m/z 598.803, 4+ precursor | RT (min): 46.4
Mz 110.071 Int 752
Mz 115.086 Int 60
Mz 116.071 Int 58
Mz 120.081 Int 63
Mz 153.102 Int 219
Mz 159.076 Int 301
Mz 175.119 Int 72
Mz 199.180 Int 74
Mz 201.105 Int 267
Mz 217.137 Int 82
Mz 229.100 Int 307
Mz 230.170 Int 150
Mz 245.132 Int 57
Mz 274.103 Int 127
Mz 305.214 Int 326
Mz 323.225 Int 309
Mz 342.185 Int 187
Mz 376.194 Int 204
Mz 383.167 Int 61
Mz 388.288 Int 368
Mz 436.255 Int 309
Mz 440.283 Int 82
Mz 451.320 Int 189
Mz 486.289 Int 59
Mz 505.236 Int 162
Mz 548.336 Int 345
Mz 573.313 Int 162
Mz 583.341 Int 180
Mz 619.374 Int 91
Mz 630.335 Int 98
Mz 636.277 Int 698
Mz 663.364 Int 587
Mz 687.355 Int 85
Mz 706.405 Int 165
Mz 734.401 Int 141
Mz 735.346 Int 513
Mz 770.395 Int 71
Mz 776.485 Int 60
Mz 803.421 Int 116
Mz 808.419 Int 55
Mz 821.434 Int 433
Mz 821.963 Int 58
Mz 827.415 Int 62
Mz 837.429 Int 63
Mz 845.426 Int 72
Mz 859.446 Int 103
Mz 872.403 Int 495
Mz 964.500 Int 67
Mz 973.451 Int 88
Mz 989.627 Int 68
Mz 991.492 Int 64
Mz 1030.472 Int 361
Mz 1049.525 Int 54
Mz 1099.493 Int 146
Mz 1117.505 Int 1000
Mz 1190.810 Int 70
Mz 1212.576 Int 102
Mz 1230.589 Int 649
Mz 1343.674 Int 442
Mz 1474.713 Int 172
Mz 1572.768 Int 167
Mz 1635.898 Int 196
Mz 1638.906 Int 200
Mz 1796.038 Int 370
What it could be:
1. SADK(tmtpro)DPMLLSGTHVMEGSGR | 99%
Formula: C93[13C]7H167N27[15N]2O34S2
Theoretical neutral mass: 2391.1847 Da
Bonds covered: 16 of 19
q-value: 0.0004
Taxon: Rattus norvegicus
Stretches of unproven order: S1-A2, G17-G19
Peak assignments:
110.071	Imm-H
159.076	b2
175.119	y1
201.105	int(PM-CO)
217.137	int(ML-CO)
229.100	int(PM)
245.132	int(ML)
274.103	b3
305.214	cleaved tag
342.185	int(PML)
376.194	y4
383.167	int(SGTH)
505.236	y5
548.336	int(DK(tmtpro))
619.374	int(ADK(tmtpro))
636.277	y6
663.364	int(DK(tmtpro)D)
706.405	b4
734.401	int(ADK(tmtpro)D)
735.346	y7
803.421	b5-H2O
821.434	b5
872.403	y8
973.451	y9
1030.472	y10
1049.525	b7
1099.493	y11-H2O
1117.505	y11
1212.576	y12-H2O
1230.589	y12
1343.674	y13
1474.713	y14

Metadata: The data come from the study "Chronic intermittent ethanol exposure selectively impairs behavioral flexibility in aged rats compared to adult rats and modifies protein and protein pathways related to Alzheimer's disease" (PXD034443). The biological material was derived from Rattus norvegicus. Conditions of this sample: material: hippocampus; time: young adult (8 weeks old at start); tmt mix: ethanol gavage and water gavage rats; fraction: 17. Digestion enzyme: trypsin. The instrument was Q Exactive HF.